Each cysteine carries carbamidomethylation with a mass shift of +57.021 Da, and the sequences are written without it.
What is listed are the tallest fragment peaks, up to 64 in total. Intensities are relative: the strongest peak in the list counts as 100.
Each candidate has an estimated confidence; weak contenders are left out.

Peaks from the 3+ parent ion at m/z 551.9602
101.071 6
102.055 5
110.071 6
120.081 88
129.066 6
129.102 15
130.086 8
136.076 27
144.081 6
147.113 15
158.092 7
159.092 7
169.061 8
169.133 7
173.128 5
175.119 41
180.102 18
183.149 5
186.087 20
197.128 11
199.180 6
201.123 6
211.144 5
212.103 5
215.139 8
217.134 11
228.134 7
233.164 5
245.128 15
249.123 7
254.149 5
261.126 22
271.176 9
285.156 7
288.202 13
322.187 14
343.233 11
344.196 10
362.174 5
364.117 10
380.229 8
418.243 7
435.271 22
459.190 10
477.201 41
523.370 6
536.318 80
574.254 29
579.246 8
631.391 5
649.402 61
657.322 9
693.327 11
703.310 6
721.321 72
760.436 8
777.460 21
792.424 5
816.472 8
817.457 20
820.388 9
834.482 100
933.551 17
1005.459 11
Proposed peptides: {"IM[+15.9949]TDPFVGQLTFIR": "very high"}
Mods: oxidation on M2; Formula: C76H120N18O21S; Theoretical neutral mass: 1652.8596 Da; Error: -0.5 ppm; Share of listed intensity explained: 78%; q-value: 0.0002
Annotation: 175.12 is y1, 288.20 is y2, 435.27 is y3, 536.32 is y4, 649.40 is y5, 777.46 is y6, 834.48 is y7, 933.55 is y8, 261.13 is b2, 362.17 is b3, 477.20 is b4, 574.25 is b5, 721.32 is b6, 820.39 is b7, 158.09 is y1-NH3, 271.18 is y2-NH3, 418.24 is y3-NH3, 631.39 is y5-H2O, 760.44 is y6-NH3, 380.23 is y6-H2O++, 816.47 is y7-H2O, 817.46 is y7-NH3, 197.13 is b2-CH4SO, 459.19 is b4-H2O, 657.32 is b6-CH4SO, 703.31 is b6-H2O, 693.33 is a6, 186.09 is internal-GQ, 215.14 is internal-LT, 217.13 is internal-PF-CO, 245.13 is internal-PF, 249.12 is internal-TF, 285.16 is internal-VGQ, 344.20 is internal-PFV, 364.12 is internal-M[+15.9949]TD, 101.07 is imm Q, 120.08 is imm F

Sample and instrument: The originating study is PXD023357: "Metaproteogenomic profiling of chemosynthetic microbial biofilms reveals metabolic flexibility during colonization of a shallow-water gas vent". Recorded for this sample: organism: microbial mat metagenome (Epsilon- and Gammaproteobacteria); material: filamentous microbial biofilm; setting: shallow-water marine gas vent, about 3 m depth; extract: total protein, Laemmli buffer and urea, in-gel trypsin digest; method: label-free nanoLC-MS/MS, C18, Q Exactive HF, data-dependent acquisition. Proteins were subjected to digestion with trypsin.